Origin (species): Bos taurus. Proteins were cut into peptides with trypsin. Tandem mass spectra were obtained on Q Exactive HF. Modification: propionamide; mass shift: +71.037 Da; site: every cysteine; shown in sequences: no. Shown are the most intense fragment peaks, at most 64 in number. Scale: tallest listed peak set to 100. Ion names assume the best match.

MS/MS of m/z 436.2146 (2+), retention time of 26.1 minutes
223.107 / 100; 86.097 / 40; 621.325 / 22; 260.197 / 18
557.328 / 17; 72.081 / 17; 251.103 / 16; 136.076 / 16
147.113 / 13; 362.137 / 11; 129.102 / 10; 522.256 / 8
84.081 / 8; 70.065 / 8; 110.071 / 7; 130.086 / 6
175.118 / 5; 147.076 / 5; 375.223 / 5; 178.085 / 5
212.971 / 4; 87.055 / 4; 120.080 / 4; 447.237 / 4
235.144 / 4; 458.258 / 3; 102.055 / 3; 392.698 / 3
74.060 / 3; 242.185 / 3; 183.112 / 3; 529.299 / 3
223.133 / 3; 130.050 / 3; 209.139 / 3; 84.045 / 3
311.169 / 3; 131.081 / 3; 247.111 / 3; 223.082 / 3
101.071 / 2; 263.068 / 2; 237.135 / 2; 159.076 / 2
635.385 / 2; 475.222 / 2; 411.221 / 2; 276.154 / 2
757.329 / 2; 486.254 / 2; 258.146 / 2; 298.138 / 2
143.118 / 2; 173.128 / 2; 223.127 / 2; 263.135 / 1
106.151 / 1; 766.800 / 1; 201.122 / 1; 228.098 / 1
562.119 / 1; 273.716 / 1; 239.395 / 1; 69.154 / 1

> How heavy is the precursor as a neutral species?
The value is 870.415 Da, the product of (m/z − 1.00728) and 2.

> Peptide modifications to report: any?
Yes - oxidation on M4.

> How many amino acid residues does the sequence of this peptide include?
7 residues.

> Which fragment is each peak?
- y1, 147.113
- y2, 260.197
- y3, 375.223
- y4, 522.256
- y5, 621.325
- y5++, 311.169
- y6++, 392.698
- b2, 251.103
- y1-H2O, 129.102
- y1-NH3, 130.086
- y2-H2O, 242.185
- y4-CH4SO, 458.258
- y5-CH4SO, 557.328
- a2, 223.107
- VM(+15.99) internal, 247.111
- M(+15.99)D internal, 263.068
- VM(+15.99)D internal, 362.137
- VM(+15.99)DI internal, 475.222
- imm. V, 72.081
- imm. K-NH3, 84.081
- imm. L/I, 86.097
- imm. Y, 136.076

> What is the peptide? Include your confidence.
SYVM(+15.99)DIK (0.99)

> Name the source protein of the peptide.
Protein disulfide-isomerase A4 (PDIA4, Q29RV1), residues 370 to 376.

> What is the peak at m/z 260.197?
m/z 260.197 is y2: the last 2 residues (IK), charge 1+.

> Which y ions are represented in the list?
y1, y2, y3, y4, y5 and y6.